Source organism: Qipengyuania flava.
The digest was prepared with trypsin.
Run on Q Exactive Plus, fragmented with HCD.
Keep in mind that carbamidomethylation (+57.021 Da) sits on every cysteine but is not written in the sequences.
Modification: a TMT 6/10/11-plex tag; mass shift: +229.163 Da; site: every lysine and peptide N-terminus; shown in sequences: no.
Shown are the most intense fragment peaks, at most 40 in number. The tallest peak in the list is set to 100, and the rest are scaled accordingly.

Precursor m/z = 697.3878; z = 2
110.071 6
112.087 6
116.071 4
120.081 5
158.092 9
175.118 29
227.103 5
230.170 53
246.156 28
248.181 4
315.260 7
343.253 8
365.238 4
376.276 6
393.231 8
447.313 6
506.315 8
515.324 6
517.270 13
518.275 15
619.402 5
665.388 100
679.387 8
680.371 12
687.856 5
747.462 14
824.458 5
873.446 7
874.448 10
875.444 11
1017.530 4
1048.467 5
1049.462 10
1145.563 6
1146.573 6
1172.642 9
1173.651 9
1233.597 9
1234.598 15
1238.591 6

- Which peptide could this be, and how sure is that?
  YILQPEVM(ox)R
Match confidence: firm

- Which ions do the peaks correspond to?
  175.118: y1, 393.231: b1, 506.315: b2, 619.402: b3, 747.462: b4, 158.092: y1-NH3, 824.458: y7-CH4SO, 365.238: a1, 665.388: precursor-CH4SO^2, 112.087: immonium R-NH3, 230.170: intact tag

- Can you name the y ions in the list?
  y1.

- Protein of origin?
  UTP--glucose-1-phosphate uridylyltransferase (D0Y83_03940, A0A5P6N900), residues 214 to 222; it is shared, with other genes numbering 1.